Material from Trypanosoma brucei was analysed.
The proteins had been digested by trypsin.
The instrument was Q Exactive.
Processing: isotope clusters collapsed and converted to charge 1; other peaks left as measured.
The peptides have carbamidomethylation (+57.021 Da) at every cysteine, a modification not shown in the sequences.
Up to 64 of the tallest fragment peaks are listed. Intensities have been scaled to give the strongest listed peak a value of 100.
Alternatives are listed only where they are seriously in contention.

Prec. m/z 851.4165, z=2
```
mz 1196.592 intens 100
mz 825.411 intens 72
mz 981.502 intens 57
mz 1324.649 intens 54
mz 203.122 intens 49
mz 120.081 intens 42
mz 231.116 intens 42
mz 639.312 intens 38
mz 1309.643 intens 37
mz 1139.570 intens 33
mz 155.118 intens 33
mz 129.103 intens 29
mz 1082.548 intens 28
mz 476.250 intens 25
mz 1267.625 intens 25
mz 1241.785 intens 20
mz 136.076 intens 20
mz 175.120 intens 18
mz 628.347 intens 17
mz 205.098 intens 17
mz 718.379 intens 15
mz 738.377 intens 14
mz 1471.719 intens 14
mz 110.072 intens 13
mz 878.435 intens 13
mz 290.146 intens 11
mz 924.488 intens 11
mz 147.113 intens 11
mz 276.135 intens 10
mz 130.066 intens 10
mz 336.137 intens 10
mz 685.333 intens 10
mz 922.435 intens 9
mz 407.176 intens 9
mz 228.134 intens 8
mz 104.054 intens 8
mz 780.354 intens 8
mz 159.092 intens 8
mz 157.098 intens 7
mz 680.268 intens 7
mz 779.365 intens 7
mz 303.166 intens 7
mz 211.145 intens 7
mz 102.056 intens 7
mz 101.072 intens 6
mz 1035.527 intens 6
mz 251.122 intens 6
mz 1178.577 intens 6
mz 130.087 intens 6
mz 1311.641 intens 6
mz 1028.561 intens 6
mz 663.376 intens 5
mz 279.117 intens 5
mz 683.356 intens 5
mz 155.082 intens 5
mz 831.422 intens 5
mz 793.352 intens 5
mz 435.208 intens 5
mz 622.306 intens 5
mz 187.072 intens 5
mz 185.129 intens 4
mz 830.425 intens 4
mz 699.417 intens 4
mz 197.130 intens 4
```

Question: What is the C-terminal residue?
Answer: That is aspartate (D).

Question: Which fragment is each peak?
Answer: y2 (290.146), y4 (476.250), y5 (639.312), y6 (738.377), y7 (825.411), y8 (924.488), y9 (981.502), y10 (1082.548), y11 (1139.570), y12 (1196.592), y13 (1267.625), y14 (1324.649), y15 (1471.719), b2 (231.116), b4 (435.208), y12-H2O (1178.577), a2 (203.122), internal-GV-CO (129.103), internal-GV (157.098), internal-FG (205.098), internal-MF-CO (251.122), internal-FGA (276.135), internal-MF (279.117), internal-MFG (336.137), internal-MFGA (407.176), immonium M (104.054), immonium F (120.081), immonium Y (136.076)

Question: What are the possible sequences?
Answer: VMFGAGGTGVSVYSVRD
Conf.: almost certain
Close rivals: -

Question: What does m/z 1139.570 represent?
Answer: Ion: y11. m/z: 1139.570. Corresponds to the last 11 residues (GTGVSVYSVRD), charge 1+.